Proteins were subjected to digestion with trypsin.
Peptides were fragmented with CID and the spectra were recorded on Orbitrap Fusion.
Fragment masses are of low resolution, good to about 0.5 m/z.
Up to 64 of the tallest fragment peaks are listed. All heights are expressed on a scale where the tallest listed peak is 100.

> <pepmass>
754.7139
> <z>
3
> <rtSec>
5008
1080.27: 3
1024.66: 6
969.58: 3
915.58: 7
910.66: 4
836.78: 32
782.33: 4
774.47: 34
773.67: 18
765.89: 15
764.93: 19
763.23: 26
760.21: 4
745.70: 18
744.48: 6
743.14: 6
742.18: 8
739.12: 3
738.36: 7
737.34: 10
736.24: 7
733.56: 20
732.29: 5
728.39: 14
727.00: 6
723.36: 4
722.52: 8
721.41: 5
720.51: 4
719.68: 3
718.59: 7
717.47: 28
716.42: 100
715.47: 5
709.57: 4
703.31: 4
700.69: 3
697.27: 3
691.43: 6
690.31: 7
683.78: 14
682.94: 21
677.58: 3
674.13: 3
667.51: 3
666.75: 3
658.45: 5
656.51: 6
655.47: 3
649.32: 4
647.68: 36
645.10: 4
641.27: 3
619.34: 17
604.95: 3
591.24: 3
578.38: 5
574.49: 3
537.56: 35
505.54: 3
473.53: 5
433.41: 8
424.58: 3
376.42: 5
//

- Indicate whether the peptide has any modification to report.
  Yes. Reportable: oxidation on M5, carbamidomethylation on C7, a TMT 6/10/11-plex tag on K11 and a TMT 6/10/11-plex tag on K16.

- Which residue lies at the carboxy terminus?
  Lysine, written K.

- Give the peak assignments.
  y1 +K(tmt) at 376.42; y2 +G at 433.41; y4 +GE at 619.34; y5 +P at 716.42; y6 2+ +K(tmt) at 537.56; y8 2+ +GY at 647.68; y9 2+ +A at 682.94; y10 2+ +C(cam) at 763.23; y11 2+ +F at 836.78; y14 2+ +DNM(ox) at 1024.66; b5 at 591.24; b11 2+ at 773.67; b14 2+ +PGE at 915.58; b11-H2O 2+ at 764.93; y5 M+1 at 717.47

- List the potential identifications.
  1. ITDNM(ox)FC(cam)AGYK(tmt)PGEGK(tmt) [99%]